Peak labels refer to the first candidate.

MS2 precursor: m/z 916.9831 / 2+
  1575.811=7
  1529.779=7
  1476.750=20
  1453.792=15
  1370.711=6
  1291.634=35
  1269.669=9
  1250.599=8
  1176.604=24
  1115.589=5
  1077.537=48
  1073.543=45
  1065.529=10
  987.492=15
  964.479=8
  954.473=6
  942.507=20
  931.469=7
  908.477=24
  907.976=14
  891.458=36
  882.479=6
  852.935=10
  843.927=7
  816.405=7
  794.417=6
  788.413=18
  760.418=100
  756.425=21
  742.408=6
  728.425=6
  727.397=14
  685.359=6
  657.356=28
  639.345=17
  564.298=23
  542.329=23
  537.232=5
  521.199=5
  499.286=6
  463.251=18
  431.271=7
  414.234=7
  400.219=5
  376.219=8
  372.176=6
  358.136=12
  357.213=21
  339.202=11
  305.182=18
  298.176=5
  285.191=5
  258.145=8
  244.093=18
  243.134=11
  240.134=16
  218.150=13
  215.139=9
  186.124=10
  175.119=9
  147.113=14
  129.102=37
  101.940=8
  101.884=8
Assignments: 147.11 [y1 +K], 218.15 [y2 +A], 305.18 [y3 +S], 376.22 [y4 +A], 463.25 [y5 +S], 564.30 [y6 +T], 760.42 [y8 +PV], 891.46 [y9 +M], 1077.54 [y10 +W], 1176.60 [y11 +V], 1291.63 [y12 +D], 1476.75 [y14 +GK], 1575.81 [y15 +V], 788.41 [y15++], 852.94 [y16++ +E], 258.15 [b2 +KE], 357.21 [b3 +V], 414.23 [b4 +G], 542.33 [b5 +K], 657.36 [b6 +D], 756.43 [b7 +V], 942.51 [b8 +W], 1073.54 [b9 +M], 1269.67 [b11 +PV], 1370.71 [b12 +T], 843.93 [b16++], 129.10 [y1-H2O], 742.41 [y8-H2O], 240.13 [b2-H2O], 339.20 [b3-H2O], 639.35 [b6-H2O], 728.43 [a7], 907.98 [precursor-H2O++], 186.12 [int(GK)], 285.19 [int(VGK)], 298.18 [int(PVT)], 400.22 [int(VGKD)], 908.48 [precursor-H2O++ isotope]
Sequence: KEVGKDVWMPVTSASAK
P(correct): 99%
Error: +0.8 ppm; Matched intensity: 77%; From protein: Titin (TTN, Q8WZ42); Protein positions: 17879-17895; Organism: Homo sapiens; Neutral mass: 1831.952 Da; Order not fixed by the main ion series: P10-V11

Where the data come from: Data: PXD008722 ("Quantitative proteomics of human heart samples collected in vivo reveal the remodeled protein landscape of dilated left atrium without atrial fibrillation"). The material is from Homo sapiens. Sample details: material: right atrium biopsy; clinical group: mitral valve regurgitation; fraction: 8. Enzymatic digestion was performed using trypsin. Spectra were recorded on Q Exactive using HCD fragmentation.